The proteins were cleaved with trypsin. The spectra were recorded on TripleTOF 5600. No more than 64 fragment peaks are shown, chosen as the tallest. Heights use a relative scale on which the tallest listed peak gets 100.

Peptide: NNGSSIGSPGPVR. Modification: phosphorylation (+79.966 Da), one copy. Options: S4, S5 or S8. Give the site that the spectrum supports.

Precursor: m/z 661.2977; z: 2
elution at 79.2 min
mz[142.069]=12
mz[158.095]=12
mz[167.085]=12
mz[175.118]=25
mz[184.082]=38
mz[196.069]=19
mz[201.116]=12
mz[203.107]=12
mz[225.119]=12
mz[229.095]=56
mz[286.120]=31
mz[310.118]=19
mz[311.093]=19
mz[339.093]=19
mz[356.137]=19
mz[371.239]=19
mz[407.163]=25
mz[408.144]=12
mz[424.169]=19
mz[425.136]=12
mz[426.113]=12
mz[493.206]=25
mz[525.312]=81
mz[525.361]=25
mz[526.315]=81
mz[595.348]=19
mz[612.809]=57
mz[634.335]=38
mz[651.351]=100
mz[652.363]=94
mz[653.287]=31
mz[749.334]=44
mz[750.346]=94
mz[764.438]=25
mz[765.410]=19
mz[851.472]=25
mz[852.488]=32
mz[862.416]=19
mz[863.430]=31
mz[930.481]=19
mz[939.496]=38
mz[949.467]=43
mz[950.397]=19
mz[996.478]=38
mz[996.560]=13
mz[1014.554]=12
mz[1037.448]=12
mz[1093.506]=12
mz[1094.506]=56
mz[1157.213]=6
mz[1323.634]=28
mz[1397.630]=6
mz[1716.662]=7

Agreement with y(7)+ at 749.334 and y(8)+ at 862.416 is found for S8 but not for S5. Modification at S8 explains y(7)+ at 749.334, y(8)+ at 862.416 and y(9)+ at 949.467; modification at S4 does not. The peptide is NNGSSIGS(ph)PGPVR, with the modification on S8.

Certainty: 0.99
Peak labels:
  158.095 y(1)-NH3+
  175.118 y(1)+
  229.095 b(2)+
  286.120 b(3)+
  371.239 y(3)+
  525.312 y(5)+
  651.351 y(7)-H3PO4+
  749.334 y(7)+
  764.438 y(8)-H3PO4+
  851.472 y(9)-H3PO4+
  862.416 y(8)+
  949.467 y(9)+
  1093.506 y(11)+